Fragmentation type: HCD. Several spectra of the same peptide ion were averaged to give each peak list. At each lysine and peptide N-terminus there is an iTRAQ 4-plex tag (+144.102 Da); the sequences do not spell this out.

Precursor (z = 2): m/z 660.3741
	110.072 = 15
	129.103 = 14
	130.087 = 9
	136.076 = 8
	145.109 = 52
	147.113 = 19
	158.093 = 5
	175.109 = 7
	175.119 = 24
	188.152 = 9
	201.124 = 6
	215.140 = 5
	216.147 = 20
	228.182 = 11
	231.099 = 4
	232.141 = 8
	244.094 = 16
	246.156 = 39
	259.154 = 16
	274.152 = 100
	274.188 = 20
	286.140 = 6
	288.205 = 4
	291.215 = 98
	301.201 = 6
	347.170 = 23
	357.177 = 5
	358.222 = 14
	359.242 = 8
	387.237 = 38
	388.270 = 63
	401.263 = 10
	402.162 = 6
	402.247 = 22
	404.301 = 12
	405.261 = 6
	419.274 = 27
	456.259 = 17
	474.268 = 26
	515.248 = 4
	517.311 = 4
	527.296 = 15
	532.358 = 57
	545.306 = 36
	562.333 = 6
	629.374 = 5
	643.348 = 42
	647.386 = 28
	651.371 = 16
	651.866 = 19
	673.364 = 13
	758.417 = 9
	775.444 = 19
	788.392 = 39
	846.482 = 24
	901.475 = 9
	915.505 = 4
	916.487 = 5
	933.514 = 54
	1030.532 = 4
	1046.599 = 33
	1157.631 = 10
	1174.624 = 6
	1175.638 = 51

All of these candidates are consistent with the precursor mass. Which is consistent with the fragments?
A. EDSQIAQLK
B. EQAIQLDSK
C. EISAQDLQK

C, which is EISAQDLQK. Matching the b and y ions to the spectrum gives 6 for A, 3 for B and 15 for C.

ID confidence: 0.99
Marked peaks: 145.109 [tag ion]; 201.124 [int(IS)]; 244.094 [int(QD)]; 246.156 [a1]; 274.152 [b1]; 274.188 [y1-17]; 291.215 [y1]; 357.177 [int(QDL)]; 359.242 [a2]; 387.237 [b2]; 401.263 [y2-18]; 402.162 [int(SAQD)]; 402.247 [y2-17]; 419.274 [y2]; 456.259 [b3-18]; 474.268 [b3]; 517.311 [a4]; 527.296 [b4-18]; 532.358 [y3]; 545.306 [b4]; 629.374 [y4-18]; 647.386 [y4]; 651.371 [parent-18^2+]; 651.866 [parent-17^2+]; 673.364 [b5]; 758.417 [y5-17]; 775.444 [y5]; 788.392 [b6]; 846.482 [y6]; 901.475 [b7]; 915.505 [y7-18]; 916.487 [y7-17]; 933.514 [y7]; 1046.599 [y8]